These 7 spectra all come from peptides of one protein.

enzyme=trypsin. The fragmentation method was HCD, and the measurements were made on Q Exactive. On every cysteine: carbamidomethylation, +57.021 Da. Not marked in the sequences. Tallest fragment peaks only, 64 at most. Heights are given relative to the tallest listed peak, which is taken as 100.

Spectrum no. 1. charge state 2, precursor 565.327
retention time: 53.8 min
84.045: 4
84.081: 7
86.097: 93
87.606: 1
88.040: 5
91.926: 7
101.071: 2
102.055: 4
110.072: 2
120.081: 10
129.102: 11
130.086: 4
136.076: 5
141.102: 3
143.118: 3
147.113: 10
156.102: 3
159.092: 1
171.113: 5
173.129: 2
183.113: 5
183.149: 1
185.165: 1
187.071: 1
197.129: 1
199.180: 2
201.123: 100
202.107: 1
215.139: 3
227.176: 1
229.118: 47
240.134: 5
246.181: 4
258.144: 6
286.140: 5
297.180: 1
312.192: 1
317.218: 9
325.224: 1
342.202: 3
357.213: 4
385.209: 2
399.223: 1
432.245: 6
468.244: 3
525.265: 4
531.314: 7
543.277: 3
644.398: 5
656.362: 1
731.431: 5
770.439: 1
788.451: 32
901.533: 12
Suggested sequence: DLLGSIVDAVK [99%]
Peak labels:
K-NH3 immonium: 84.081
L/I immonium: 86.097
a1+: 88.040
y1-H2O+: 129.102
y1-NH3+: 130.086
int(LG-CO): 143.118
y1+: 147.113
int(LG): 171.113
int(DA): 187.071
int(LL-CO): 199.180
a2+: 201.123
int(LL): 227.176
b2+: 229.118
int(LGS-H2O): 240.134
y2+: 246.181
int(LGS): 258.144
int(VDA): 286.140
y3+: 317.218
b3+: 342.202
y7-H2O++: 357.213
int(VDAV): 385.209
b4+: 399.223
y4+: 432.245
b5-H2O+: 468.244
y5+: 531.314
y6+: 644.398
y7+: 731.431
y8-H2O+: 770.439
y8+: 788.451
y9+: 901.533

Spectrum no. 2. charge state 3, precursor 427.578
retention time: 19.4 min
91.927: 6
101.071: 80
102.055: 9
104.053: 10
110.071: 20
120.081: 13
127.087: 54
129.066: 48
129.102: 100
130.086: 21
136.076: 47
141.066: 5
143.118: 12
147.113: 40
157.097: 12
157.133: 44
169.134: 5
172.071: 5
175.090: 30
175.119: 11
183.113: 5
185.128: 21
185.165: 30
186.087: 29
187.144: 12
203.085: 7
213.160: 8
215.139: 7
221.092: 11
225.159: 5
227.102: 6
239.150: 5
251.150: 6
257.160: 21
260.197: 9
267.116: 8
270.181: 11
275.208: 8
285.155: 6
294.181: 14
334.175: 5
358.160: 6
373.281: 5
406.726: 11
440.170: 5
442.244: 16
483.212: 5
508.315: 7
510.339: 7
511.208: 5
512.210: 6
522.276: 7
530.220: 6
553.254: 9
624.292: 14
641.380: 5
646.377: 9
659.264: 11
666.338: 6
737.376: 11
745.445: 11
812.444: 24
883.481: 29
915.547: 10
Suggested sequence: GAGVIAGNMHLLK [99%]
Peak labels:
a2+: 101.071
M immonium: 104.053
H immonium: 110.071
b2+: 129.066
y1-H2O+: 129.102
y1-NH3+: 130.086
y1+: 147.113
b3+: 186.087
y3++: 187.144
a4+: 257.160
y2+: 260.197
int(GVI): 270.181
b4+: 285.155
y3+: 373.281
y7++: 406.726
int(GNMH): 440.170
y8++: 442.244
y4+: 510.339
y5+: 641.380
y7+: 812.444
y8+: 883.481

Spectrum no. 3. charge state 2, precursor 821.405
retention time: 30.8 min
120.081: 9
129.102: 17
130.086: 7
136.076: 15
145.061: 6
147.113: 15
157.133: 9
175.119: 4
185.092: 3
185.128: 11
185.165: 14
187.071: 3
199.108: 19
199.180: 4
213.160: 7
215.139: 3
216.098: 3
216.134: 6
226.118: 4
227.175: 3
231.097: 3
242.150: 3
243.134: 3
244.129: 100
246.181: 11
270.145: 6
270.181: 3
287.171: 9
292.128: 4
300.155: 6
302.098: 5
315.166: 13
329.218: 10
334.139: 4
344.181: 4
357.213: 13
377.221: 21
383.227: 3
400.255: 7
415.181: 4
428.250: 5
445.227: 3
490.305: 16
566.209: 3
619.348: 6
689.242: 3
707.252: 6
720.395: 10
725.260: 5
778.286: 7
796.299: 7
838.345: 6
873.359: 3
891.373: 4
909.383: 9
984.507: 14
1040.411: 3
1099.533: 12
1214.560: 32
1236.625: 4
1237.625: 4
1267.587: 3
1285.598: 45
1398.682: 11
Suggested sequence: SGVIADDYTTEIMVK [99%]
Peak labels:
y1-H2O+: 129.102
y1-NH3+: 130.086
Y immonium: 136.076
b2+: 145.061
y1+: 147.113
int(IA-CO): 157.133
int(IA): 185.128
int(VI-CO): 185.165
int(AD): 187.071
int(VI): 213.160
int(EI-CO): 215.139
a3+: 216.134
b3-H2O+: 226.118
int(TE): 231.097
int(EI): 243.134
b3+: 244.129
y2+: 246.181
int(GVI): 270.181
int(IAD): 300.155
int(ADD): 302.098
a4+: 329.218
int(TEI): 344.181
b4+: 357.213
y3+: 377.221
a5+: 400.255
int(IADD): 415.181
b5+: 428.250
int(TTEI): 445.227
y4+: 490.305
y5+: 619.348
y6+: 720.395
y8+: 984.507
y9+: 1099.533
y10+: 1214.560
y11-H2O+: 1267.587
y11+: 1285.598
y12+: 1398.682

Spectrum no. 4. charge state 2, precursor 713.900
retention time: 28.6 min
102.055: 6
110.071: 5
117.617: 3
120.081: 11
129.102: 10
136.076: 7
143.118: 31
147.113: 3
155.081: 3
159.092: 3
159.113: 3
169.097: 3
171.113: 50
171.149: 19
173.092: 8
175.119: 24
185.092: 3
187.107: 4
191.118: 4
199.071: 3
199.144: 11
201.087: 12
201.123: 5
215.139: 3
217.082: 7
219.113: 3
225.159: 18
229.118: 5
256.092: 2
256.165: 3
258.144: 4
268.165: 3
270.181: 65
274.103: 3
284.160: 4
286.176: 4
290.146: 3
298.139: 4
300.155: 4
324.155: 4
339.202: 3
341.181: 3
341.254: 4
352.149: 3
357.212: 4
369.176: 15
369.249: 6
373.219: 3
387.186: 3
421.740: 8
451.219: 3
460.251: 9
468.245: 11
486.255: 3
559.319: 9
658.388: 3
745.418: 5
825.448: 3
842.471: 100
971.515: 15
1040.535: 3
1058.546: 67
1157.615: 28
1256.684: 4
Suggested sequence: GIVVSEPSVVGLDR [99%]
Peak labels:
E immonium: 102.055
a2+: 143.118
int(VS-CO): 159.113
int(VS-H2O): 169.097
b2+: 171.113
int(VV-CO): 171.149
y1+: 175.119
int(PS): 185.092
int(VS): 187.107
int(SE-H2O): 199.071
int(VV): 199.144
int(LD-CO): 201.123
int(SE): 217.082
int(LD): 229.118
int(VVG): 256.165
int(VVS-H2O): 268.165
b3+: 270.181
int(PSV): 284.160
int(VVS): 286.176
y2+: 290.146
a4+: 341.254
b4+: 369.249
y8++: 421.740
y4+: 460.251
y5+: 559.319
y6+: 658.388
y7+: 745.418
y8-NH3+: 825.448
y8+: 842.471
y9+: 971.515
y10-H2O+: 1040.535
y10+: 1058.546
y11+: 1157.615
y12+: 1256.684

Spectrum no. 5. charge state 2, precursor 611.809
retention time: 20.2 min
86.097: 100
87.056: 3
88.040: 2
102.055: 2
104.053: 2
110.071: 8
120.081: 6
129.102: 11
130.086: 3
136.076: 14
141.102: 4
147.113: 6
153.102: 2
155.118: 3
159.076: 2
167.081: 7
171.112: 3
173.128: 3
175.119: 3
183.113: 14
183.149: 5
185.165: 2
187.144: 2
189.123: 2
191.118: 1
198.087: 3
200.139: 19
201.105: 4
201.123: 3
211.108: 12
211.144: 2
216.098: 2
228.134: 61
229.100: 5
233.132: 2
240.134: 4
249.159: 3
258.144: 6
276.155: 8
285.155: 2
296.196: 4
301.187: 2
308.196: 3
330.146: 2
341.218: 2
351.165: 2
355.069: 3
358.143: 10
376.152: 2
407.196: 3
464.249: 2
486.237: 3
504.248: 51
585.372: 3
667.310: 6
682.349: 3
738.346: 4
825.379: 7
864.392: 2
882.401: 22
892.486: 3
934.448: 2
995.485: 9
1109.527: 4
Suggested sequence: INIGSAYPMEK [99%]
Peak labels:
L/I immonium: 86.097
N immonium: 87.056
E immonium: 102.055
M immonium: 104.053
y1-H2O+: 129.102
y1-NH3+: 130.086
Y immonium: 136.076
y1+: 147.113
int(SA): 159.076
int(IG): 171.112
int(GSA-H2O): 198.087
a2+: 200.139
int(PM-CO): 201.105
b2-NH3+: 211.108
int(GSA): 216.098
b2+: 228.134
int(PM): 229.100
y2-H2O+: 258.144
y2+: 276.155
int(NIG): 285.155
b3+: 341.218
int(PME): 358.143
y3+: 407.196
y4-H2O+: 486.237
y4+: 504.248
y5+: 667.310
y6+: 738.346
y7+: 825.379
y8-H2O+: 864.392
y8+: 882.401
y9+: 995.485
y10+: 1109.527

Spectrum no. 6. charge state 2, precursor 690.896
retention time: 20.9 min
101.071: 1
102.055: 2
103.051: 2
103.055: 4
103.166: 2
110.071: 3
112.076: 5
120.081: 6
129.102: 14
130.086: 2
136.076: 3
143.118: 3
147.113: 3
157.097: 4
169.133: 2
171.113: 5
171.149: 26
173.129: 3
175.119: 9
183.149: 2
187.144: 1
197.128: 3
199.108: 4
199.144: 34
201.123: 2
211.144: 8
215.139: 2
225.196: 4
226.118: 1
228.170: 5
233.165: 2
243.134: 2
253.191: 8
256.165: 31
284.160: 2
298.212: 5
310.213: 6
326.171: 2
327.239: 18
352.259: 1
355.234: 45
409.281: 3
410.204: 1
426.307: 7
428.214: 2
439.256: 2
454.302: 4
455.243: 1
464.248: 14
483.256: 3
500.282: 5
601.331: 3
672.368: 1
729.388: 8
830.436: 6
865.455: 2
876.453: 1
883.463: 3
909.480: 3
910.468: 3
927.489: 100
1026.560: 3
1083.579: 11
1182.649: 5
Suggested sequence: VVVGVPTGATPVER [99%]
Peak labels:
E immonium: 102.055
int(VG-CO): 129.102
int(VG): 157.097
int(VP-CO): 169.133
int(PT-CO): 171.113
a2+: 171.149
y1+: 175.119
int(VP): 197.128
int(PT): 199.108
b2+: 199.144
int(VVG): 256.165
b3+: 298.212
int(PVE): 326.171
a4+: 327.239
b4+: 355.234
a5+: 426.307
int(PTGAT): 428.214
b5+: 454.302
y9-H2O++: 455.243
y9++: 464.248
y4-NH3+: 483.256
y4+: 500.282
y5+: 601.331
y6+: 672.368
y7+: 729.388
y8+: 830.436
y9-H2O+: 909.480
y9-NH3+: 910.468
y9+: 927.489
y10+: 1026.560
y11+: 1083.579
y12+: 1182.649

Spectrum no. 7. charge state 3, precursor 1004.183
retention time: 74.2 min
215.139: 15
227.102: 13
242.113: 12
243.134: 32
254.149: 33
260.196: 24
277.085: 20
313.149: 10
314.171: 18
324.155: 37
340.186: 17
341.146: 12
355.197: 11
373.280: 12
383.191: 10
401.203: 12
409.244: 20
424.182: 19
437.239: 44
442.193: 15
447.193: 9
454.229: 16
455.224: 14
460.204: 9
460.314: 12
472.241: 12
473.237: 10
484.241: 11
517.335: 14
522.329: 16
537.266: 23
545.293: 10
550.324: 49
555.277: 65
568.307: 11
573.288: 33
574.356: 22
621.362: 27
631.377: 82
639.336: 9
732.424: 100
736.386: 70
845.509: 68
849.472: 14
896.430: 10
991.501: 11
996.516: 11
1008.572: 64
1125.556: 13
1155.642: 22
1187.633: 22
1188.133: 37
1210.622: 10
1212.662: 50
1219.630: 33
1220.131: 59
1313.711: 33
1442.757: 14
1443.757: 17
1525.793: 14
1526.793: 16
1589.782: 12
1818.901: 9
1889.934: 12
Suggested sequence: GTLEATPPELISDIMETGFYLTGGGSLLK [99%]
Peak labels:
int(TL): 215.139
int(PE): 227.102
int(LE): 243.134
b3-H2O+: 254.149
y2+: 260.196
int(LEA): 314.171
int(PPE): 324.155
int(PEL): 340.186
y3+: 373.280
b4-H2O+: 383.191
b4+: 401.203
int(PPEL): 437.239
int(SDIM): 447.193
b5-H2O+: 454.229
y4+: 460.314
b5+: 472.241
y5+: 517.335
a6+: 545.293
int(PPELI): 550.324
b6-H2O+: 555.277
b6+: 573.288
y6+: 574.356
y7+: 631.377
y8+: 732.424
y9+: 845.509
b9+: 896.430
b10-H2O+: 991.501
y10+: 1008.572
y11+: 1155.642
y23-H2O++: 1210.622
y12+: 1212.662
y23++: 1219.630
y23++ isotope: 1220.131
y13+: 1313.711
y14+: 1442.757
y14+ isotope: 1443.757

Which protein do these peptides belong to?
Cell shape-determining protein MreB (mreB, B5Y7Z0, Coprothermobacter proteolyticus).

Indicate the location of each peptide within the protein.
GIVVSEPSVVGLDR (22-35), SGVIADDYTTEIMVK (66-80), VVVGVPTGATPVER (101-114), INIGSAYPMEK (211-221), DLLGSIVDAVK (252-262), GTLEATPPELISDIMETGFYLTGGGSLLK (263-291), GAGVIAGNMHLLK (318-330).

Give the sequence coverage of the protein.
Sequence coverage is 32% (107 of 335 residues).